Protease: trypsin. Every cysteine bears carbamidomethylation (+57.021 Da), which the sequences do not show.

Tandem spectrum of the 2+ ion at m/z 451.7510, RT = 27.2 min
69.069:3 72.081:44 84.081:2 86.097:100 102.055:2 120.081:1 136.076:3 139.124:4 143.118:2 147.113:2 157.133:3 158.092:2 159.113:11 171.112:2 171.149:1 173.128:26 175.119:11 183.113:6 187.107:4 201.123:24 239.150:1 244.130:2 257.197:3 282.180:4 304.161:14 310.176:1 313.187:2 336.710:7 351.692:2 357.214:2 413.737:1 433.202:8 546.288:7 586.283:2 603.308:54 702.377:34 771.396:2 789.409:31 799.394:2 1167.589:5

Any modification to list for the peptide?
Nope.

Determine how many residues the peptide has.
Residues: 8.

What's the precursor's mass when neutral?
901.487 Da, obtained as 2 × (m/z − 1.00728).

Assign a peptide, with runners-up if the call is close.
* ISVGLEER - 99%

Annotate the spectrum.
- 72.081: imm V
- 86.097: imm L/I
- 102.055: imm E
- 143.118: internal GL-28
- 158.092: y(1)-17
- 159.113: internal SV-28
- 171.112: internal GL
- 173.128: a(2)
- 175.119: y(1)
- 183.113: b(2)-18
- 187.107: internal SV
- 201.123: b(2)
- 244.130: internal SVG
- 282.180: b(3)-18
- 304.161: y(2)
- 351.692: y(6)^2
- 357.214: b(4)
- 433.202: y(3)
- 546.288: y(4)
- 586.283: y(5)-17
- 603.308: y(5)
- 702.377: y(6)
- 771.396: y(7)-18
- 789.409: y(7)

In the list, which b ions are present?
b2 and b4.

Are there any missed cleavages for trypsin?
None were missed.

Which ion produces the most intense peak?
The annotation at m/z 86.097 is imm L/I, which stands for the immonium ion of leucine or isoleucine.